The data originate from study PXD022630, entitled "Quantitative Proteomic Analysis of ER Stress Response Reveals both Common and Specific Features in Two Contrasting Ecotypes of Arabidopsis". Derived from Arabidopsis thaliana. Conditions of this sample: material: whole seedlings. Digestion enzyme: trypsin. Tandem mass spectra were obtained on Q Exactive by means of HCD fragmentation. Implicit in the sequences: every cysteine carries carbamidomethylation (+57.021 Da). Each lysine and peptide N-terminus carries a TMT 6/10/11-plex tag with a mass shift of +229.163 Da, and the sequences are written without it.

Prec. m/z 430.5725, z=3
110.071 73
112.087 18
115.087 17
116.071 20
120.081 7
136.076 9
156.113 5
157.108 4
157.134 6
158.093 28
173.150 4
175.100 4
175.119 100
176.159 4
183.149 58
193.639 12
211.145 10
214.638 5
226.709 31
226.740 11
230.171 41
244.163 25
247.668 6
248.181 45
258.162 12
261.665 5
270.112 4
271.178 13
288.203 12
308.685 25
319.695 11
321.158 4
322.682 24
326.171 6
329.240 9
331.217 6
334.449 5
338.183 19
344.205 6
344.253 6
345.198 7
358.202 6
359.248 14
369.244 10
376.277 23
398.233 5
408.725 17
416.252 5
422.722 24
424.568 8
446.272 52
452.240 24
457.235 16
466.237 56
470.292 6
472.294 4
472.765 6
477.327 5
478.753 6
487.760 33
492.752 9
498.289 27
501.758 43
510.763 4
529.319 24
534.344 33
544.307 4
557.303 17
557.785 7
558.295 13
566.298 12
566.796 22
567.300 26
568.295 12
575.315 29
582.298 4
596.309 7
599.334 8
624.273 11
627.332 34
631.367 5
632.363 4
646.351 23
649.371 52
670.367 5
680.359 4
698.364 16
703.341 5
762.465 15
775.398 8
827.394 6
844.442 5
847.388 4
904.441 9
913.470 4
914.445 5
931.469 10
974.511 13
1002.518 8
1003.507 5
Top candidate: REEAESALR
Estimated confidence: good, 90%
Not ruled out: none close
Modifications: only the fixed ones
Precursor error: +1.4 ppm
Share of listed intensity explained: 45%
Measured neutral mass: 1288.696 Da
Peaks accounted for: {"y1": 175.12, "b6^2": 466.24, "y4": 446.27, "b7^2": 501.76, "intact tag": 230.17, "b3-NH3": 627.33, "y5": 575.32, "y1-NH3": 158.09, "b2-NH3": 498.29, "b3^2": 322.68, "b5^2": 422.72, "y6": 646.35, "imm. R-NH3": 112.09, "y5-H2O": 557.30, "b4-NH3": 698.36, "b6-H2O^2": 457.24, "b8^2": 558.30, "a7": 974.51, "y2-NH3": 271.18, "b1^2": 193.64, "b2^2": 258.16, "y2": 288.20, "b6": 931.47, "y8": 904.44, "b7-H2O^2": 492.75, "p-H2O^3": 424.57, "y7": 775.40, "b7": 1002.52, "b4^2": 358.20, "b5": 844.44, "y4-H2O^2": 214.64, "b6-NH3": 914.45, "b7 13C": 1003.51, "b6-H2O": 913.47, "y1-H2O": 157.11}